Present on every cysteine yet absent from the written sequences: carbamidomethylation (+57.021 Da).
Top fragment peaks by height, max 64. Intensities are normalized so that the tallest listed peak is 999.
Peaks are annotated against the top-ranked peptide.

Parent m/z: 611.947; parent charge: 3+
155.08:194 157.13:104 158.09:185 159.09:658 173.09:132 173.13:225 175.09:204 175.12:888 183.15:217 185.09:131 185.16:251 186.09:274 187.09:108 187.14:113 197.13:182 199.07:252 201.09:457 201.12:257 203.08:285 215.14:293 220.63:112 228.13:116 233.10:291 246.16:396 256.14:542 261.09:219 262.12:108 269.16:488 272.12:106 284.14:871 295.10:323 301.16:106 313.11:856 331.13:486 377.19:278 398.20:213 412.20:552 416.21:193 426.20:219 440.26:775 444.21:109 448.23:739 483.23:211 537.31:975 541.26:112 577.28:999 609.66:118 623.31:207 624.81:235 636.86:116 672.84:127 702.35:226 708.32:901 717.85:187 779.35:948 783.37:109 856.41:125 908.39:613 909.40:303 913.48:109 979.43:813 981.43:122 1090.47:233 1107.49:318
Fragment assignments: y5 at 577.28, y7 at 779.35, y6 at 708.32, y1 at 175.12, internal-PW at 284.14, b3-H2O at 313.11, y9 at 979.43, y4 at 448.23, imm. W at 159.09, y8 at 908.39, internal-PWQ at 412.20, internal-PW-CO at 256.14, b3 at 331.13, internal-AE at 201.09, y2 at 246.16, y10 at 1107.49, b8-NH3 at 909.40, internal-ME-CO at 233.10, internal-AM at 203.08, y3 at 377.19, b2-H2O at 199.07, y10-NH3 at 1090.47, internal-ME at 261.09, b4-H2O at 426.20, internal-PWQA at 483.23, internal-AM-CO at 175.09, a4 at 416.21, y1-NH3 at 158.09, internal-AE-CO at 173.09, internal-NL at 228.13, b5 at 541.26, b4 at 444.21, internal-AEA at 272.12
Ranked matches:
1. ESNLPWQAEAMEAMAR (99%)
Mods: none
Matched intensity: 67%
Bond coverage: 13 of 15
Precursor neutral mass: 1832.819 Da

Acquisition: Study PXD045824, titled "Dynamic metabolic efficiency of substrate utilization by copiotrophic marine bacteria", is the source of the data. The study's record names Alteromonas macleodii and Ruegeria pomeroyi DSS-3. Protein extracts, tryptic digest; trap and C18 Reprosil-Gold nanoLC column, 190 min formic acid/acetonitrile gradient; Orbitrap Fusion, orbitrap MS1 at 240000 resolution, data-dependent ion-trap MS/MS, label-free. Sample details: strain: DSS-3; material: cells; medium: acetate. Protease for the digest: trypsin. Acquired on Orbitrap Fusion.